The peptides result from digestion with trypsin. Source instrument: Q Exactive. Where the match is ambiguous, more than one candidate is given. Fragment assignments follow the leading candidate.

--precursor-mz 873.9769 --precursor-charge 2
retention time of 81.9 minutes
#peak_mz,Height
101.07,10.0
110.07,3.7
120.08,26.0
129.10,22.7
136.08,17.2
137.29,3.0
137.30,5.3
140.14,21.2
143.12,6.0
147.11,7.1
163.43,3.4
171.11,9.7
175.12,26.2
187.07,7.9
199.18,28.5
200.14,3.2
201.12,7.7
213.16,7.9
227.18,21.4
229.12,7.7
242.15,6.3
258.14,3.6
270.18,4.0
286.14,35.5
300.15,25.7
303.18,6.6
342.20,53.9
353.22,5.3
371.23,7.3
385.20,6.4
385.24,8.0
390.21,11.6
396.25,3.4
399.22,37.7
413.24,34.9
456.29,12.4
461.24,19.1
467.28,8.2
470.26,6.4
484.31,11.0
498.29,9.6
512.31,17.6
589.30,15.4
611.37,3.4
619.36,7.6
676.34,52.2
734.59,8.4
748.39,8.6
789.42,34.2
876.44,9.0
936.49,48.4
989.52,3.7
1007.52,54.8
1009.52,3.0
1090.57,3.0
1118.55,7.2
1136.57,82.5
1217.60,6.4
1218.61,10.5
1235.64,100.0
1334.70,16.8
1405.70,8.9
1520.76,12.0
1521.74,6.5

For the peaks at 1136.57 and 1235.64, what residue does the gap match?
Subtraction gives 99.07, which matches the residue mass of valine (V) (99.07).

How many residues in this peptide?
Number of residues: 16.

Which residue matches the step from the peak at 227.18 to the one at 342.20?
The peaks are 115.02 apart, matching aspartate (D) with residue mass 115.03.

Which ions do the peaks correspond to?
175.12 is y1 +R; 303.18 is y2 +Q; 390.21 is y3 +S; 461.24 is y4 +A; 589.30 is y5 +Q; 676.34 is y6 +S; 789.42 is y7 +L; 936.49 is y8 +F; 1007.52 is y9 +A; 1136.57 is y10 +E; 1235.64 is y11 +V; 1334.70 is y12 +V; 1520.76 is y14 +DA; 227.18 is b2 +LL; 342.20 is b3 +D; 413.24 is b4 +A; 512.31 is b5 +V; 989.52 is y9-H2O; 1118.55 is y10-H2O; 1218.61 is y11-NH3; 199.18 is a2; 385.24 is a4; 484.31 is a5; 143.12 is int. AV-CO; 171.11 is int. AV; 187.07 is int. DA; 201.12 is int. LS; 229.12 is int. LD; 270.18 is int. AVV; 286.14 is int. DAV; 300.15 is int. LDA; 385.20 is int. DAVV; 399.22 is int. LDAV; 101.07 is imm. Q; 120.08 is imm. F

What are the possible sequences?
LLDAVVEAFLSQASQR
ID confidence: 99%

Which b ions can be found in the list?
b2, b3, b4 and b5.

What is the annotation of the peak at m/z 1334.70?
The peak at m/z 1334.70 comes from y12, that is, the last 12 residues (VVEAFLSQASQR), charge 1+.

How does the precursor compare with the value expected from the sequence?
The m/z calculates to 873.9729, so the error is +4.6 ppm.

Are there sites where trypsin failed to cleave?
Missed sites: 0.